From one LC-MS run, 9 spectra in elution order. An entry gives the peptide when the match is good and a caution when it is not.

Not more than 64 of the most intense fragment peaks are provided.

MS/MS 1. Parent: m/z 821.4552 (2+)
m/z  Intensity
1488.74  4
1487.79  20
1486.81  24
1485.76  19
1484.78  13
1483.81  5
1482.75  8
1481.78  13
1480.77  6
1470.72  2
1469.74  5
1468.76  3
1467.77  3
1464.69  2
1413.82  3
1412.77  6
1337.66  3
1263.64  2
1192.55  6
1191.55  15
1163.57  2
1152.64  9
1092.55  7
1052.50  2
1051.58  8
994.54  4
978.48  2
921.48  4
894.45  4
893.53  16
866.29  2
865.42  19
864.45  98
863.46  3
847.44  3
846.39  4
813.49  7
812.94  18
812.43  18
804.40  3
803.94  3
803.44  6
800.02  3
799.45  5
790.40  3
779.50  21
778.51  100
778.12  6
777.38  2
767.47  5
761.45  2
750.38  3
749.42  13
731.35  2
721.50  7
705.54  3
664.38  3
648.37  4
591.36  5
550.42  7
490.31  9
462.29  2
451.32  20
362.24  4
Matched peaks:
778.51,y5
864.45,b6
779.50,y5 13C
451.32,y1
865.42,b6 13C
812.43,precursor-H2O++
893.53,y6
1191.55,b10
749.42,b5
490.31,b2
1152.64,y9
1051.58,y8
550.42,y2
1092.55,b9
721.50,y4
1192.55,b10 13C
591.36,b3
648.37,b4
362.24,b1
846.39,b6-H2O
894.45,y6 13C
921.48,b7
994.54,y7
664.38,y3
750.38,b5 13C
462.29,a2
1263.64,y10-NH3
1052.50,y8 13C
978.48,b8
731.35,b5-H2O
761.45,y5-NH3
Peptide: [TMTpro]-GQTGTN[Deamidated]GGNVK[TMTpro] - near certain
Theoretical neutral mass: 1640.8979 Da

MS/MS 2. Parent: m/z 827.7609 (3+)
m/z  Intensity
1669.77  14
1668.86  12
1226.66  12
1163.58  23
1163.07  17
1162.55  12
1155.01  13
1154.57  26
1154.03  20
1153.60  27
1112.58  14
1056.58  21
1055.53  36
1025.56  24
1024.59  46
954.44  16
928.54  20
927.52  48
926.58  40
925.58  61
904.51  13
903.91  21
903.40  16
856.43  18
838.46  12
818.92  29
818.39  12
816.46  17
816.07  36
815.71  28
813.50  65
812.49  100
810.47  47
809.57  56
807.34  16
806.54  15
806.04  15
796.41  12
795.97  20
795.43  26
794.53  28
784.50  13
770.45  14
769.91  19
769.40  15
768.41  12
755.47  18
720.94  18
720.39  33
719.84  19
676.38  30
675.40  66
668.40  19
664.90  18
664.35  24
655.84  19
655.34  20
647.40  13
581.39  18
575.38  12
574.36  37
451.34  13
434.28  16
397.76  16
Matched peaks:
812.49,y7
675.40,y6
813.50,y7 13C
925.58,y8
927.52,b6
1024.59,y9
926.58,y8 13C
574.36,y5
1055.53,b7
676.38,y6 13C
794.53,y7-H2O
1025.56,y9 13C
664.35,b10++
903.91,b14++
1056.58,b7 13C
655.34,b10-H2O++
928.54,b6 13C
1154.03,b19++
719.84,b11-H2O++
668.40,b3
755.47,b4
856.43,b5
581.39,b2
954.44,b15++
434.28,b1
1112.58,b8
1669.77,b13 13C
575.38,y5 13C
768.41,y14-H2O++
1668.86,b13
1226.66,b9
838.46,b5-H2O
Peptide: [TMTpro]-EFSSTAQGNTEVIHTGTLQR as its M+1 isotope - near certain
Theoretical neutral mass: 2479.2628 Da

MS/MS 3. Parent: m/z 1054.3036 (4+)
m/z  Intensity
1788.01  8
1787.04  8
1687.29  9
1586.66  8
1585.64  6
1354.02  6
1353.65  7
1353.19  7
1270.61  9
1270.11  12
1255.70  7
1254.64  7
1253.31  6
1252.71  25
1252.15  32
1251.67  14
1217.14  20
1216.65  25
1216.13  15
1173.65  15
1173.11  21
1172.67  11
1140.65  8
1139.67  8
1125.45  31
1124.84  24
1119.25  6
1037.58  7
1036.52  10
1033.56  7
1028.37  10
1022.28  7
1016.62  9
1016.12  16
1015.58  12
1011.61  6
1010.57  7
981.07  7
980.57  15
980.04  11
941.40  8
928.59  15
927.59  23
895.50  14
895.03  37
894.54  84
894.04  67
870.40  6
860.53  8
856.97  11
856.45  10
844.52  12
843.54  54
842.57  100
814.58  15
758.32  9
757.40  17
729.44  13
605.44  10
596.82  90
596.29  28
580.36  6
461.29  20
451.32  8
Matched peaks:
842.57,b6
894.04,y10++
843.54,b6 13C
1252.15,y18++
1124.84,y26+++
927.59,y5
1173.11,y16++
461.29,b2
928.59,y5 13C
814.58,a6
1216.13,y17++
729.44,b5
1015.58,y13++
980.04,y12++
1028.37,b18++
856.45,b14++
1787.04,y10
451.32,y1
1788.01,y10 13C
1139.67,b9
1254.64,b10
1010.57,b8
580.36,y2
Peptide: [TMTpro]-GVPNGIPAEDSEQLASGQEAGDPGC[Carbamidomethyl]LK[TMTpro]PLHEK[TMTpro] as its M+1 isotope - very likely
Theoretical neutral mass: 4212.1943 Da

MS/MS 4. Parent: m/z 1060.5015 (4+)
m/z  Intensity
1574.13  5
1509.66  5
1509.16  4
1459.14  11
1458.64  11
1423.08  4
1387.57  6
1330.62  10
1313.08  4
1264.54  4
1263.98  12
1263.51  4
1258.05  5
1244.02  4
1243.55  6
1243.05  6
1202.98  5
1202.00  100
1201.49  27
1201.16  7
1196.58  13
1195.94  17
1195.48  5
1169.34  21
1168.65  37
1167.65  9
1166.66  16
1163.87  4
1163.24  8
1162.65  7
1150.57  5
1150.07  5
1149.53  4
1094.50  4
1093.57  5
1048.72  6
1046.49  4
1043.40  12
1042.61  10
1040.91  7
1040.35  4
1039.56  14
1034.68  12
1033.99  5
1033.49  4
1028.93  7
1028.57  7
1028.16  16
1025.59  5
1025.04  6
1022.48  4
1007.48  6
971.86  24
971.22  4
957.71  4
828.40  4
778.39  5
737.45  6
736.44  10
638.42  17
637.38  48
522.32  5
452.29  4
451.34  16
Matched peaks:
637.38,y2
638.42,y2 13C
451.34,y1
1458.64,b24++
736.44,y3
1243.05,b20++
1387.57,b22++
737.45,y3 13C
778.39,b5
1150.07,b19++
1093.57,y6
1149.53,b8-H2O
1423.08,b23++
1509.16,b25++
452.29,y1 13C
1094.50,y6 13C
Peptide: [TMTpro]-GLSSEFQ[Deamidated]IPTASEDHSGSYWC[Carbamidomethyl]EAATEDNQVWK[TMTpro] - toss-up; alternatively [TMTpro]-GLSSEFQIPTASEDHSGSYWC[Carbamidomethyl]EAATEDNQVWK[TMTpro] as its M+1 isotope - long shot
A deamidated peptide is hard to tell from a heavier isotope of the unmodified one.

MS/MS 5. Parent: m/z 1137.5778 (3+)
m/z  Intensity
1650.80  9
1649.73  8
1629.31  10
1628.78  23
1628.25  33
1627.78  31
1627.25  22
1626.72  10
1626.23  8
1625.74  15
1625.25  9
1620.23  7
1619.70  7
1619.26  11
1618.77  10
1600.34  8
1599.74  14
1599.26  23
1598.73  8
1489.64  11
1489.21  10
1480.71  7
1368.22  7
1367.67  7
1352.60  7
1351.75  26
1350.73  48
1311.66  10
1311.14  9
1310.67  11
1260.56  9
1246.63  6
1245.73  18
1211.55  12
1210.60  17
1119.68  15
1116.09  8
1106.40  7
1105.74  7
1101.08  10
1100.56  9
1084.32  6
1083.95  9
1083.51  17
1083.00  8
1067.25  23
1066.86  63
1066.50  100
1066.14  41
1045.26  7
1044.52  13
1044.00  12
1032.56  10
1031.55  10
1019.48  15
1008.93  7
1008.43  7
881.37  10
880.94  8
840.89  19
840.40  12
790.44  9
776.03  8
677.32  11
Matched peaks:
1245.73,b9
1083.51,y19++
1019.48,b7
840.40,y15++
677.32,b3
1310.67,y24++
1489.21,y27++
1031.55,y10
1618.77,b27++
1260.56,y23++
790.44,b4
1598.73,b12-NH3
776.03,y14++
1367.67,y25++
1246.63,b9 13C
Peptide: [TMTpro]-ENEITGALLPC[Carbamidomethyl]LDESRFENLGVSSLGER as its M+1 isotope - likely; alternatively [TMTpro]-ENEITGALLPC[Carbamidomethyl]LDESRFEN[Deamidated]LGVSSLGER - long shot
A deamidated peptide is hard to tell from a heavier isotope of the unmodified one.

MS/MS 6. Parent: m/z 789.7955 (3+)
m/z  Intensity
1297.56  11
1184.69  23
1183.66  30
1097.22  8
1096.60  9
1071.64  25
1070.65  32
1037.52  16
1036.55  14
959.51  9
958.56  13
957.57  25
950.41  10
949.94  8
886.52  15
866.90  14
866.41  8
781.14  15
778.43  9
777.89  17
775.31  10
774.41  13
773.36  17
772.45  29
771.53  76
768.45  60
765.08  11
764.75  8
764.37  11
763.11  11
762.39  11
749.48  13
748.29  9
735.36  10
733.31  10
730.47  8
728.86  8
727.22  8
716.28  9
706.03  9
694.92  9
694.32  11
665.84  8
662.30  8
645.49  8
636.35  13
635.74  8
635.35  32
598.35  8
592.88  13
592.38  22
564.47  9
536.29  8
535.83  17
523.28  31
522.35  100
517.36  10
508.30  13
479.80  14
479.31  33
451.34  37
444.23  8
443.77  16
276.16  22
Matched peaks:
522.35,y4
479.31,b6++
1070.65,b7
635.35,y5
523.28,y4 13C
1183.66,y10 or b8
1071.64,b7 13C
957.57,b6
592.38,y10++
886.52,b5
1036.55,y9
958.56,b6 13C
694.32,b10++
517.36,b2
1096.60,b17++
645.49,b3
665.84,b9++
730.47,y6-H2O
866.41,b13++
Peptide: [TMTpro]-IVQQIAILM[Oxidation]GC[Carbamidomethyl]AILPHLR as its M+1 isotope - near certain
Theoretical neutral mass: 2365.3663 Da

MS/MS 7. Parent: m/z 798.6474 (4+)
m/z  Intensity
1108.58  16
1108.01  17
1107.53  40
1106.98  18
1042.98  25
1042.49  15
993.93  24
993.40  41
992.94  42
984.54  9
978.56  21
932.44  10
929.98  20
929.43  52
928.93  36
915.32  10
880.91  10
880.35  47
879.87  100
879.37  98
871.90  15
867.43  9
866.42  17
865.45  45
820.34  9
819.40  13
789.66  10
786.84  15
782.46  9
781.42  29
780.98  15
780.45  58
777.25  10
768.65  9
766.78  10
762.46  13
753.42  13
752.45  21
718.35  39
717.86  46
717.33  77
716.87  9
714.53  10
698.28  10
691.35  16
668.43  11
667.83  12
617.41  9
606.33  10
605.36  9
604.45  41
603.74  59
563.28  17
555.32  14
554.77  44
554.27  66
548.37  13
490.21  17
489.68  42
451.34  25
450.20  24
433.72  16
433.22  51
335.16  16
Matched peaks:
879.87,y14++
929.43,y15++
865.45,b5
992.94,y16++
1042.98,y17++
450.20,y3
752.45,b4
978.56,b6
1106.98,y18++
866.42,b5 13C
563.28,y4
335.16,y2
691.35,y5
819.40,y6
753.42,b4 13C
766.78,y12++
932.44,y7
Peptide: [TMTpro]-GM[Oxidation]ENLLEVQVPEDVEQQLQQLDC[Carbamidomethyl]R as its M+1 isotope - near certain
Theoretical neutral mass: 3189.5607 Da

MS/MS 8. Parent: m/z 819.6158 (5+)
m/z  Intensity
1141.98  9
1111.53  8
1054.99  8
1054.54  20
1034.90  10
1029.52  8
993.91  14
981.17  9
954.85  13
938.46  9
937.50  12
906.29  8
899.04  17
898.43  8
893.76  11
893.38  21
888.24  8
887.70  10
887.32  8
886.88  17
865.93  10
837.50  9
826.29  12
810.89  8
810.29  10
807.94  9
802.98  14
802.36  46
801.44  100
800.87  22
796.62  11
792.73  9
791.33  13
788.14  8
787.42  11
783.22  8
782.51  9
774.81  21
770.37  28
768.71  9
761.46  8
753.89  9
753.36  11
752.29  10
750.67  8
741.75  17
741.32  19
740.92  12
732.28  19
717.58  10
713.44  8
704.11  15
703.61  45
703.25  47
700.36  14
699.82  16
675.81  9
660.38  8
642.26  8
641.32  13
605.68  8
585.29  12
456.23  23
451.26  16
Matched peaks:
770.37,y7
456.23,y4
1054.54,b17++
993.91,y19++
585.29,y5
937.50,y18++
753.36,y7-NH3
898.43,b14++
1029.52,y20++
713.44,y6
750.67,y14++
1111.53,b18++
Peptide: [TMTpro]-RPSSVGELAS[Phospho]LGQELQAITTATTPSLDSEGQEPALR - long shot; alternatively [TMTpro]-RPSS[Phospho]VGELASLGQELQAITTATTPSLDSEGQEPALR - long shot; alternatively [TMTpro]-RPS[Phospho]SVGELASLGQELQAITTATTPSLDSEGQEPALR - long shot
The peaks do not settle the modification site.

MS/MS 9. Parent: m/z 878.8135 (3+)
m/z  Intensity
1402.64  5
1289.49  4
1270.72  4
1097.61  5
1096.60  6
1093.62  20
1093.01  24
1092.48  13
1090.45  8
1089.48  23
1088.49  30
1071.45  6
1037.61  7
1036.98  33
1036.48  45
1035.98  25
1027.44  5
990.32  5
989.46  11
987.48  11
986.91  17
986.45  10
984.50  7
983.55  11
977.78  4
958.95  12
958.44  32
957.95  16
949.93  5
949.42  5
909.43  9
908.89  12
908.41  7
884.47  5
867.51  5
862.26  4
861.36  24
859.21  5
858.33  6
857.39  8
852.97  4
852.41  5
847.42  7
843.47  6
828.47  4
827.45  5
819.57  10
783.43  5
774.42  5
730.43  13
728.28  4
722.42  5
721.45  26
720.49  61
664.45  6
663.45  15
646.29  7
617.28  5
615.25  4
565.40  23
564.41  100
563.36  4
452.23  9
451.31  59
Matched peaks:
564.41,y2
720.49,y4
451.31,y1
1036.48,b20++
958.44,b18++
1088.49,b10
721.45,y4 13C
1093.01,b21++
565.40,y2 13C
1089.48,b10 13C
663.45,y3
730.43,y11++
908.89,b17++
989.46,b9
819.57,y5
986.45,b19++
452.23,y1 13C
857.39,b8-NH3
646.29,b6
664.45,y3 13C
1071.45,b10-NH3
990.32,b9 13C
Peptide: NFNAAQDLDVSLLEGDLVGVIK[TMTpro] - very likely
Theoretical neutral mass: 2633.4237 Da

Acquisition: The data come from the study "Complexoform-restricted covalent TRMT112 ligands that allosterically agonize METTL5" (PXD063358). Sample species: Homo sapiens. Sample conditions: strain: Ramos; material: cells; extract: streptavidin enrichment of probe-labelled proteins (protein-directed ABPP); method: TMT multiplex, MS3, Orbitrap; multiplexed conditions: DMSO or competitors FWG-1A, FWG-1B, FWG-2A, FWG-2B (50 µM, 3 h) followed by alkyne probes FWG-3A, FWG-3B, FWG-4A, FWG-4B (10 µM, 1 h); fraction: 06. Digest: trypsin. Acquired with CID fragmentation. Fragment m/z values are accurate only to about 0.5.